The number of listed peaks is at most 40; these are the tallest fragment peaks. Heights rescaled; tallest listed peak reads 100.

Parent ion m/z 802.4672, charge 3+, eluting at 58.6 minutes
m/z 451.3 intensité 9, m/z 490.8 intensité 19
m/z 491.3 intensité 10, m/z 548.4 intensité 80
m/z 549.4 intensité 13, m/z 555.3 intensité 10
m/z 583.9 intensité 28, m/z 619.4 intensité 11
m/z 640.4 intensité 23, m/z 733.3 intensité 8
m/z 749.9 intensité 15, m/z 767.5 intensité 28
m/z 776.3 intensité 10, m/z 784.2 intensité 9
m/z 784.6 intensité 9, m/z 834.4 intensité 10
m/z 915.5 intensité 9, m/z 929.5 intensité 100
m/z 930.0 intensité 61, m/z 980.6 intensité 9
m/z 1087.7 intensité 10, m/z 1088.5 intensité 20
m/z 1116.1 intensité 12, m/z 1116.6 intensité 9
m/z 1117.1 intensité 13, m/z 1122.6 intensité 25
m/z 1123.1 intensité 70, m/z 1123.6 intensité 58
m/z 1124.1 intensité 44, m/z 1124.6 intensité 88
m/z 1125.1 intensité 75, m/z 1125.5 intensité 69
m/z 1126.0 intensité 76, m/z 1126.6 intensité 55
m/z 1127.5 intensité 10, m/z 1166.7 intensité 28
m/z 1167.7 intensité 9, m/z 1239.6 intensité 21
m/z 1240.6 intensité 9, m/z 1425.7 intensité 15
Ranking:
1. [TMTpro]-SVQNTYEIGEK[TMTpro]PK[TMTpro] (0.99)
Monoisotopic mass: 2404.3784 Da | Precursor mass error: +0.6 ppm | Bond coverage: 9 of 12 | Source protein: Uncharacterized protein (KY5_4508, A0A291QDD8) | Protein positions: 153-165 | Protein's organism: Streptomyces formicae | Precursor neutral mass: 2404.380 Da | Stretches of unproven order: S1-V2, Y6-E7, G9-E10
Peaks accounted for:
m/z 451.3 intensité 9 (y1), m/z 490.8 intensité 19 (?)
m/z 491.3 intensité 10 (b2), m/z 548.4 intensité 80 (y2)
m/z 549.4 intensité 13 (y2 isotope), m/z 555.3 intensité 10 (?)
m/z 583.9 intensité 28 (y5²⁺), m/z 619.4 intensité 11 (b3)
m/z 640.4 intensité 23 (y6²⁺), m/z 733.3 intensité 8 (b4)
m/z 749.9 intensité 15 (?), m/z 767.5 intensité 28 (?)
m/z 776.3 intensité 10 (?), m/z 784.2 intensité 9 (?)
m/z 784.6 intensité 9 (?), m/z 834.4 intensité 10 (b5)
m/z 915.5 intensité 9 (?), m/z 929.5 intensité 100 (b11²⁺)
m/z 930.0 intensité 61 (?), m/z 980.6 intensité 9 (y3)
m/z 1087.7 intensité 10 (?), m/z 1088.5 intensité 20 (?)
m/z 1116.1 intensité 12 (?), m/z 1116.6 intensité 9 (?)
m/z 1117.1 intensité 13 (?), m/z 1122.6 intensité 25 (?)
m/z 1123.1 intensité 70 (?), m/z 1123.6 intensité 58 (?)
m/z 1124.1 intensité 44 (?), m/z 1124.6 intensité 88 (?)
m/z 1125.1 intensité 75 (?), m/z 1125.5 intensité 69 (?)
m/z 1126.0 intensité 76 (?), m/z 1126.6 intensité 55 (?)
m/z 1127.5 intensité 10 (?), m/z 1166.7 intensité 28 (y5)
m/z 1167.7 intensité 9 (y5 isotope), m/z 1239.6 intensité 21 (b8)
m/z 1240.6 intensité 9 (b8 isotope), m/z 1425.7 intensité 15 (b10)

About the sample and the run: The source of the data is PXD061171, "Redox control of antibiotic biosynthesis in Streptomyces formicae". Material from Streptomyces formicae was analysed. Recorded for this sample: material: whole-cell biomass; medium: SFM agar; time: 5 days growth. The protein sample was treated with trypsin for digestion. The mass spectrometer used was Orbitrap Eclipse, with CID as the fragmentation method. Low-resolution MS/MS; allow 0.5 m/z on fragment masses.